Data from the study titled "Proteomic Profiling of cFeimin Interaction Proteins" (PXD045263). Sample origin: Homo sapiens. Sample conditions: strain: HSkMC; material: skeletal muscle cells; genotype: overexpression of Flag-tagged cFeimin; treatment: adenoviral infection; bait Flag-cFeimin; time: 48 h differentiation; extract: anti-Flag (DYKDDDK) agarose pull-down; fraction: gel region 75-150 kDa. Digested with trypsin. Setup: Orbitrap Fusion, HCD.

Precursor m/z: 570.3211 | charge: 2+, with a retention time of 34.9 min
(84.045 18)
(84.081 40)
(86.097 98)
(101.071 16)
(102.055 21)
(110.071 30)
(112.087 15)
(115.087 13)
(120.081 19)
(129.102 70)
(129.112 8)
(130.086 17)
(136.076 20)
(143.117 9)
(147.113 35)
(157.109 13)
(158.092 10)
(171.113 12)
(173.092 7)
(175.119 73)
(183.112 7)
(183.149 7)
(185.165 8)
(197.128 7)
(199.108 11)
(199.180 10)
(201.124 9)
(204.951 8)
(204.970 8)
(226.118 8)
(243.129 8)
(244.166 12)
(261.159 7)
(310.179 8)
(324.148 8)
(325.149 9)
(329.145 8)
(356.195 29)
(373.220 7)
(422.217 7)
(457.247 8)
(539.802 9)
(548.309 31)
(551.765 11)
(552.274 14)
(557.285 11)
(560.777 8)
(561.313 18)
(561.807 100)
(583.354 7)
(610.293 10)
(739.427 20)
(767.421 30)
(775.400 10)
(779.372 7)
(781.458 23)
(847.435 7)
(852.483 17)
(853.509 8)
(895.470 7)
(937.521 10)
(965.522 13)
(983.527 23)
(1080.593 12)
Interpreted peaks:
- 175.12: y1
- 373.22: y3
- 583.35: y5
- 781.46: y7
- 852.48: y8
- 983.53: y9
- 557.29: b5
- 767.42: b7
- 965.52: b9
- 157.11: y1-H2O
- 158.09: y1-NH3
- 356.20: y3-NH3
- 129.11: a1
- 739.43: a7
- 937.52: a9
- 561.31: p-H2O++
- 561.81: p-NH3++
- 171.11: internal PT-CO
- 199.11: internal PT
- 86.10: immonium L/I
- 112.09: immonium R-NH3
Putative IDs:
1) RMAPTPIPTR, probability 99%
Mods: none; Calculated monoisotopic mass: 1138.6281 Da; Intensity explained: 48%; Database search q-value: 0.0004; Stretches of unproven order: P4-T5, P6-I7, P8-T9